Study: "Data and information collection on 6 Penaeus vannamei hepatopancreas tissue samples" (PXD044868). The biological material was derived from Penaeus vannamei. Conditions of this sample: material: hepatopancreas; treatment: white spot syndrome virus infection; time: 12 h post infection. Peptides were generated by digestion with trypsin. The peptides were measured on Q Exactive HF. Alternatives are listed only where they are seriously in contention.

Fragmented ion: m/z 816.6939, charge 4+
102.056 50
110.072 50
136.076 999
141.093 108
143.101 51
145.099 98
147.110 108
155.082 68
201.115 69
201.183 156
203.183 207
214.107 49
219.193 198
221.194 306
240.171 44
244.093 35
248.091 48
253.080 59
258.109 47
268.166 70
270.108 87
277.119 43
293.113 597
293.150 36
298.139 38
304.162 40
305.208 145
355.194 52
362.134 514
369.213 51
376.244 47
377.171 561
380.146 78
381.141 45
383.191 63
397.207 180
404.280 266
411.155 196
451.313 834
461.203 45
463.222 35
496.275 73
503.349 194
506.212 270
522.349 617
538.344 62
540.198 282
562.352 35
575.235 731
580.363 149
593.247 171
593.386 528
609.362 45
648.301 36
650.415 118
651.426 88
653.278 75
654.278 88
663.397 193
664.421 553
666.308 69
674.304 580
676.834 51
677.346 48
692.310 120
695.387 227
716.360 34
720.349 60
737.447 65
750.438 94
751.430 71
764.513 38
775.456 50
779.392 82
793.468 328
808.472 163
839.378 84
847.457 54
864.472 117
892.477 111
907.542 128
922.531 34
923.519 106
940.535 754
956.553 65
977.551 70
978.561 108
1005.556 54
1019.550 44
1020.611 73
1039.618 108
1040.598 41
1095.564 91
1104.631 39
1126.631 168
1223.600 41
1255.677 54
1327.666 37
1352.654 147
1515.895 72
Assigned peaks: 451.313 -> y1 +K[+304.2054] | 580.363 -> y2 +E | 695.387 -> y3 +D | 808.472 -> y4 +L | 907.542 -> y5 +V | 1020.611 -> y6 +I | 1515.895 -> y11 | 956.553 -> y15^2 | 404.280 -> b1 +[+304.2054]-V | 503.349 -> b2 +V | 650.415 -> b3 +F | 737.447 -> b4 +S | 923.519 -> b6 +GE | 1095.564 -> b8 +GD | 1223.600 -> b9 +Q | 1352.654 -> b10 +E | 562.352 -> y2-H2O | 102.056 -> imm. E
Top candidate: [+304.2054]-VVFSGEGDQEPGLEPGDIIIVLDEK[+304.2054] [99%]
Modified residues: an iTRAQ 8-plex tag on the N-terminus and an iTRAQ 8-plex tag on K25
Molecular formula: C132[13C]14H235N33[15N]2O48
Calculated monoisotopic mass: 3262.7434 Da
Precursor error: +0.9 ppm
Cleavages seen: 15 of 24
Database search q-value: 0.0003
Measured neutral mass: 3262.746 Da
Order taken from the database: G5-E6, G7-D8, P11-E14, P15-I19